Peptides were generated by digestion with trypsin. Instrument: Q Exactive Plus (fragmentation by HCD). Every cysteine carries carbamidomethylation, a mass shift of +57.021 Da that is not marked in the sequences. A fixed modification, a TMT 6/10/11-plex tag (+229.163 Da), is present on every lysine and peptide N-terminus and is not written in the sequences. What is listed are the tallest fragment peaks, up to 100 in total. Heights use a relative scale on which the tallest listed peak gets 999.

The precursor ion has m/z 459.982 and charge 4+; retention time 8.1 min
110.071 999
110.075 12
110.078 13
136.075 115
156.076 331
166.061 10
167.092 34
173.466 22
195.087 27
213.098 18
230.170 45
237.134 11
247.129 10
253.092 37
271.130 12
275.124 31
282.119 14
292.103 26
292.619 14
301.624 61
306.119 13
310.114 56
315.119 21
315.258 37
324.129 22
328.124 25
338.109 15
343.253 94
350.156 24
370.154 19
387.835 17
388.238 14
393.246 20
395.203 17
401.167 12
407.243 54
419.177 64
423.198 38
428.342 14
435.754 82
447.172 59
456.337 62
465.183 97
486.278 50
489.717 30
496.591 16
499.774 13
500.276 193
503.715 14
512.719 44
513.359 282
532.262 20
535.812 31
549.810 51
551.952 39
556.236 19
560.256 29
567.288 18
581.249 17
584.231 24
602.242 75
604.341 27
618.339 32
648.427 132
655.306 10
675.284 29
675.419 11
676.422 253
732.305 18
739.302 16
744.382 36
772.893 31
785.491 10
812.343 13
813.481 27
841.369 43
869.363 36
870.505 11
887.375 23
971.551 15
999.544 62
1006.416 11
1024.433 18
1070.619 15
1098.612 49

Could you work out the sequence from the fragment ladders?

For the precursor at m/z 459.982 in charge state 4+, the neutral mass is 1835.899 Da.

Beginning at water plus a proton (19.018), read the y ions from the C-terminus:
y1 156.076: +137.058 = H
y3 350.156: +194.080 = possibly G + H (order not shown)
y4 465.183: +115.027 = D
y5 602.242: +137.059 = H
y6 739.302: +137.060 = H
y(n) 1024.433: +285.131 = possibly E + R, or V + W (order not shown)
Last y ion to MH+: 812.47 = an open gap

b ions read from the N-terminal end; the starting point is a proton (1.007):
b1 343.253: +342.246 = L/I with the terminal +229.16
b2 456.337: +113.084 = L/I
b3 513.359: +57.022 = G
b4 676.422: +163.063 = Y
b5 813.481: +137.059 = H
b6 870.505: +57.024 = G
b7 999.544: +129.039 = E
b8 1098.612: +99.068 = V

Result: LLGYHGEVHHD(194.080 Da)H, incomplete where a mass is shown. L stands for leucine or isoleucine, which have the same mass.

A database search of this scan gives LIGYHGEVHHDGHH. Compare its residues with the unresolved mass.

194.080: GH, 194.080 by calculation
The peptide's calculated mass is 1835.902 Da.

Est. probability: 99%
Fragment matches: 110.071 immonium H | 156.076 y(1)+ | 513.359 b(3)+ | 676.422 b(4)+ | 500.276 b(7)++ | 648.427 a(4)+ | 136.075 immonium Y | 465.183 y(4)+ | 343.253 b(1)+ | 435.754 b(6)++ | 602.242 y(5)+ | 456.337 b(2)+ | 999.544 b(7)+ | 301.624 y(5)++ | 447.172 y(4)-H2O+ | 310.114 internal-HDG | 407.243 b(5)++ | 549.810 b(8)++ | 1098.612 b(8)+ | 230.170 tag ion | 512.719 y(9)++ | 423.198 internal-HGEV | 315.258 a(1)+ | 253.092 internal-HD | 744.382 b(11)++ | 167.092 internal-HG-CO | 618.339 b(9)++ | 275.124 y(2)-H2O+ | 772.893 b(12)++ | 195.087 internal-HG | 813.481 b(5)+ | 584.231 y(5)-H2O+ | 350.156 y(3)+ | 324.129 internal-HGE | 370.154 y(6)++ | 1024.433 y(9)+ | 387.835 y(10)+++ | 581.249 y(10)++ | 739.302 y(6)+ | 496.591 b(11)+++ | 1070.619 a(8)+ | 971.551 a(7)+ | 428.342 a(2)+ | 503.715 y(9)-H2O++ | 292.619 y(5)-H2O++ | 306.119 internal-HGE-H2O | 1006.416 y(9)-H2O+ | 870.505 b(6)+ | 237.134 internal-VH